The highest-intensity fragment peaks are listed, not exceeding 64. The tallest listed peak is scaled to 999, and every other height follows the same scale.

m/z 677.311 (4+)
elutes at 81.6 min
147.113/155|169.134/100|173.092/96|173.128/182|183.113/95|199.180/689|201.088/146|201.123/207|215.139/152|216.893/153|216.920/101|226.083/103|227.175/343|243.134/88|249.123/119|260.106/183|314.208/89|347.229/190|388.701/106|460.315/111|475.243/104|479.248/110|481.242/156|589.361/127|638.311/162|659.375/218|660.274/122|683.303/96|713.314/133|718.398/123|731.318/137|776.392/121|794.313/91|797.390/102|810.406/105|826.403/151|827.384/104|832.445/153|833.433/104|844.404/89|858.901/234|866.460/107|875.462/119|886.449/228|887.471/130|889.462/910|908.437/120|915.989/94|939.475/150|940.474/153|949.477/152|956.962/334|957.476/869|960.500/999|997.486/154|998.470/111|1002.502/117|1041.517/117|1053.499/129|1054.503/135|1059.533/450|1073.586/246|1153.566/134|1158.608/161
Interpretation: VC[Carbamidomethyl]YENQPVGEFIHC[Carbamidomethyl]LQNHPEHV (60%)
Measured neutral mass: 2705.215 Da
Fragment annotation:
956.96 → y16++
858.90 → y14++
260.11 → b2
638.31 → y16+++
481.24 → y4
908.44 → y15++
794.31 → b6
Looks chimeric with: LISLTDENALAGNEELTVK, charge 3, m/z 677.36; its peaks: y1 147.11, b2 227.18, b3 314.21, y3 347.23, y4 460.32, y5 589.36, y6 718.40, y7 832.45, b8 886.45, y8 889.46, y9 960.50, y10 1073.59

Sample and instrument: Origin (species): Bos taurus. The sample: material: testes parenchyma. Proteins were proteolysed with trypsin. Spectra were recorded on Q Exactive using HCD fragmentation.